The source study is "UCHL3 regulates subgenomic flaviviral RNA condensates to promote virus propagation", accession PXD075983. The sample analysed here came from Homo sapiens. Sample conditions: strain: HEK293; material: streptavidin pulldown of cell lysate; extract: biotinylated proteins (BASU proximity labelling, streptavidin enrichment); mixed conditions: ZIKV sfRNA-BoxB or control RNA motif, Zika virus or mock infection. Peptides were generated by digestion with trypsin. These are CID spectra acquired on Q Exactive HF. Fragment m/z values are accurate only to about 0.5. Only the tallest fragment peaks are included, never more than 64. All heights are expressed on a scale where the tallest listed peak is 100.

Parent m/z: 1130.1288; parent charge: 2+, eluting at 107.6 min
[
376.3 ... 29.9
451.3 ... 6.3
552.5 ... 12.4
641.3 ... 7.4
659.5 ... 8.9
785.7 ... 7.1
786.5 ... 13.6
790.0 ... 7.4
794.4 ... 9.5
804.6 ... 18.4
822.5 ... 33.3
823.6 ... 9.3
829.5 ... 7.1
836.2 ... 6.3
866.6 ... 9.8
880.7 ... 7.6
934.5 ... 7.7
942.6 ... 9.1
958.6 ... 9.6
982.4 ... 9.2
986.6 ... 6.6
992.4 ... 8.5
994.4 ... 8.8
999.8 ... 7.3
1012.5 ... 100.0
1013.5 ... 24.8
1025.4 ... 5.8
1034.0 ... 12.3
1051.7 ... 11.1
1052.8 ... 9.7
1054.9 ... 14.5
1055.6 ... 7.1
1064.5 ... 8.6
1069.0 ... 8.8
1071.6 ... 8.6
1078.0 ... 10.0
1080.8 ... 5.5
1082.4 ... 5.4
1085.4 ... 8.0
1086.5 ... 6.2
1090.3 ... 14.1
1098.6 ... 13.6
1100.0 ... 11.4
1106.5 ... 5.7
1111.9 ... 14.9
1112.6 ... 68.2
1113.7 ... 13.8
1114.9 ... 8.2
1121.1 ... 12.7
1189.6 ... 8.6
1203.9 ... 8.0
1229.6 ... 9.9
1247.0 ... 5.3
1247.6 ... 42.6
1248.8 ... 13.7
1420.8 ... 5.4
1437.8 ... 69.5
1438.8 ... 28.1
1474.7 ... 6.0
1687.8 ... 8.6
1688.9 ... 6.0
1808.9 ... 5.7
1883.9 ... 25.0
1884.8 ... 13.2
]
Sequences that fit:
1. (tmtpro)-APVSYPNTLPESFTK(tmtpro) (confident)
Modifications: a TMTpro tag on the N-terminus and a TMTpro tag on K15 | Chemical formula: C92[13C]14H165N19[15N]4O30 | Intensity explained: 58% | Bond coverage: 8 of 14 | Taxon: Homo sapiens
Assigned peaks: y6 (1012.5) | y10 (1437.8) | b9 (1247.6) | b5 (822.5) | b1 (376.3) | y10 13C (1438.8) | y14 (1883.9) | y6 13C (1013.5) | b5-H2O (804.6) | b9 13C (1248.8) | y4 (786.5) | y14 13C (1884.8) | precursor-H2O 2+ (1121.1) | y2 (552.5) | b9-H2O (1229.6) | a5 (794.4) | b5 13C (823.6) | y14 2+ (942.6) | b4 (659.5) | y6-H2O (994.4) | y12 (1687.8) | b4-H2O (641.3) | y1 (451.3) | y12 13C (1688.9) | a8 (1106.5) | b14 (1808.9) | y10-NH3 (1420.8)